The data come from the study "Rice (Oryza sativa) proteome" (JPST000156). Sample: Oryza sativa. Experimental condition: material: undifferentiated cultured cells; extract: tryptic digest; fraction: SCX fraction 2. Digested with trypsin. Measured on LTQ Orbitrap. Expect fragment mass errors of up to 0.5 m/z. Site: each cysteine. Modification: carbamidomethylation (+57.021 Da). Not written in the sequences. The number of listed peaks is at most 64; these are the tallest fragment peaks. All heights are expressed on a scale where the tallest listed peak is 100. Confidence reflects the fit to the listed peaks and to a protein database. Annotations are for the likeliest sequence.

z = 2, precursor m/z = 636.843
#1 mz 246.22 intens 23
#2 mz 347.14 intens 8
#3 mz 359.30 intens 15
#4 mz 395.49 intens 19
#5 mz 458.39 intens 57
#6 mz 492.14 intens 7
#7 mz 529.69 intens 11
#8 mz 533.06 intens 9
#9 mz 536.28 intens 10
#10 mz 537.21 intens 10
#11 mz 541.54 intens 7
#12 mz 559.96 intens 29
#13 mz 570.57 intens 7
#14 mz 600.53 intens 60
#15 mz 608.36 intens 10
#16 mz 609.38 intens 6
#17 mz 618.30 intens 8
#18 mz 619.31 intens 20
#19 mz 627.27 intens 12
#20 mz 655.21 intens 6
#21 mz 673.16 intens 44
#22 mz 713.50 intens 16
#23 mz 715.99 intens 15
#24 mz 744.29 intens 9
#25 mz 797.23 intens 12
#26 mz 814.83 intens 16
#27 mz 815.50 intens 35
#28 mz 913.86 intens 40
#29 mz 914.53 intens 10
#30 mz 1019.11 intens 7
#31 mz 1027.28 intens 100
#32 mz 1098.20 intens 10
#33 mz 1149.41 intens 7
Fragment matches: y2 +AR = 246.22, y3 +L = 359.30, y4 +V = 458.39, y5 +A = 529.69, y6 +A = 600.53, y7 +L = 713.50, y10++ +EEV = 536.28, b6 = 673.16, b7 +A = 744.29, b8 +A = 815.50, b9 +V = 914.53, b6-H2O = 655.21, b8-H2O = 797.23
Top hit: SDEEVLAAVLAR
Posterior probability: 0.99
PTMs: none
Formula: C54H93N15O20
Theoretical neutral mass: 1271.6721 Da
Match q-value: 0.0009